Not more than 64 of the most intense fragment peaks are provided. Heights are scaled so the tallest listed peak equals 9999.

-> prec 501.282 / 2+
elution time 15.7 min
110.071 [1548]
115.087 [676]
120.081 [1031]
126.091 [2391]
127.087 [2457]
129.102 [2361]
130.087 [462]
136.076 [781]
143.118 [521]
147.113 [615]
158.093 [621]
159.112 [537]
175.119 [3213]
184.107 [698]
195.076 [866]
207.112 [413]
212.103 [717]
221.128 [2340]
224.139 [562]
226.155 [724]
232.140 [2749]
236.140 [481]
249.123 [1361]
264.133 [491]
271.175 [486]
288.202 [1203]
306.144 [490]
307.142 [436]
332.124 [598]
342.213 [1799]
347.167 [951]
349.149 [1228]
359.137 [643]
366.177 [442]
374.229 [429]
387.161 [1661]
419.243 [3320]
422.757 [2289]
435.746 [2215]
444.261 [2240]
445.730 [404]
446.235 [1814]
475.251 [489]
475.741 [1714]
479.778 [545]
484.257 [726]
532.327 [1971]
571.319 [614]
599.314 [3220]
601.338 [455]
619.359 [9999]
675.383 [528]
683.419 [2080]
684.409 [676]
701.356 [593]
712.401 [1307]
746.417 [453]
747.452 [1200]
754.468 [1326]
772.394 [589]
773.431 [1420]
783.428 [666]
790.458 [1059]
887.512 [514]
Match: NPK[+43.0058]SLMLR
Estimated confidence: 90%
Close rivals: none found
PTMs: carbamylation on K3
Calculated mass: 1000.5488 Da
Measured neutral mass: 1000.549 Da
Order not fixed by the main ion series: none
Fragment assignments:
y(1)-NH3: 158.093
y(1): 175.119
a(2): 184.107
b(2)-NH3: 195.076
b(2): 212.103
y(2)-NH3: 271.175
y(2): 288.202
b(3)-NH3: 366.177
y(3): 419.243
y(7)-NH3^2: 435.746
y(7)^2: 444.261
y(4): 532.327
y(5): 619.359
y(6)-NH3: 773.431
y(6): 790.458
y(7): 887.512

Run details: Derived from Streptomyces coelicolor. Recorded for this sample: strain: M145; material: mycelium cells; medium: TSB with 50 mM glucose; time: log phase, 2 days. Digestion protease: trypsin. Spectra were acquired by HCD fragmentation; the instrument was Q Exactive HF-X.